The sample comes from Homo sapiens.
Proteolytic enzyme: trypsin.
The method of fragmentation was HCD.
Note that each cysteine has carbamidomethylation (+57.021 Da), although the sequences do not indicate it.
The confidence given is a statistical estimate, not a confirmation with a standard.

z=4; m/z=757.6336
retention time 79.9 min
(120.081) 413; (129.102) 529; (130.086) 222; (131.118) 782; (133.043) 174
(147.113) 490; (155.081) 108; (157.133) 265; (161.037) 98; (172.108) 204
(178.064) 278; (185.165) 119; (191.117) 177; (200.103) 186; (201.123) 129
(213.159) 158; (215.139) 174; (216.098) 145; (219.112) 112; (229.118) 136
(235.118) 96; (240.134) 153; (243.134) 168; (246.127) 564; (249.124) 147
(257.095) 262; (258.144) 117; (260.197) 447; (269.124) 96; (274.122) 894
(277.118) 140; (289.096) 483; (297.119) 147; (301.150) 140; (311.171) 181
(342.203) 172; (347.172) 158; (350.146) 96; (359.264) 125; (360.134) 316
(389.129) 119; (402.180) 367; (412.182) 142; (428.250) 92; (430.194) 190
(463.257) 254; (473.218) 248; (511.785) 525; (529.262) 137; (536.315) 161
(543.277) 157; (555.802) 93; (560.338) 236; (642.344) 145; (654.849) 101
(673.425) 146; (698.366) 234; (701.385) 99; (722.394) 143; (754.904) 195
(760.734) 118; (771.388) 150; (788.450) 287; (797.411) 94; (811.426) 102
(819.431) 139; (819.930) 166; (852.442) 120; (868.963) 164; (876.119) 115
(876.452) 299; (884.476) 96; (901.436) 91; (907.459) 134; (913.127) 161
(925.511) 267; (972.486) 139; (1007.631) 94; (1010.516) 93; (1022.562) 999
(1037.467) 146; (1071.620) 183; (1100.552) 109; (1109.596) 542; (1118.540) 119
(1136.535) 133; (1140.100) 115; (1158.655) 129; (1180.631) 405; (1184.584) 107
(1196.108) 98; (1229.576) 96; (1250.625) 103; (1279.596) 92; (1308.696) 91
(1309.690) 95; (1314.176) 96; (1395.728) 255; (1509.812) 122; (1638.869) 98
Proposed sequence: LCQAFEN[+0.9840]GKELVELSQASPHDISNVLK
Posterior probability: 0.99
Mods: deamidation on N7 | Calculated mass: 3026.5019 Da | Precursor mass error: +1.1 ppm | Protein match: Rho GTPase-activating protein 45 (ARHGAP45, Q92619) | Species: Homo sapiens | Stretches of unproven order: L1-C2, F5-E6, N7-L11, S23-N24
Fragment assignments: 1022.562 [y9] | 274.122 [b2] | 246.127 [a2] | 1109.596 [y10] | 129.102 [y1-H2O] | 511.785 [y9++] | 147.113 [y1] | 289.096 [internal CQ] | 260.197 [y2] | 120.081 [Imm-F] | 1180.631 [y11] | 402.180 [b3] | 360.134 [internal CQA] | 876.452 [y24+++ isotope] | 788.450 [y7] | 925.511 [y8] | 1395.728 [y13] | 463.257 [y8++] | 473.218 [b4] | 560.338 [y5] | 698.366 [y13++] | 130.086 [y1-NH3] | 172.108 [internal QA-CO] | 754.904 [y14++] | 430.194 [internal EN[+0.9840]GK] | 200.103 [internal QA] | 191.117 [internal AF-CO] | 133.043 [Imm-C(cam)] | 215.139 [internal EL-CO] | 342.203 [internal ELV] | 243.134 [internal EL] | 819.930 [y15++ isotope] | 868.963 [y16++] | 347.172 [internal QAF] | 213.159 [internal LV] | 240.134 [internal KE-H2O] | 249.124 [internal FE-CO] | 673.425 [y6] | 216.098 [internal SQ] | 277.118 [internal FE] | 301.150 [internal N[+0.9840]GK] | 819.431 [y15++] | 229.118 [internal VE] | 201.123 [internal LS] | 359.264 [y3] | 852.442 [y23+++] | 185.165 [internal LV-CO] | 258.144 [internal KE] | 876.119 [y24+++] | 1140.100 [y21++] | 219.112 [internal AF] | 654.849 [y12++] | 1196.108 [y22-NH3++] | 235.118 [internal PH] | 350.146 [internal PHD] | 1309.690 [y12 isotope] | 428.250 [internal GKEL] | 1308.696 [y12]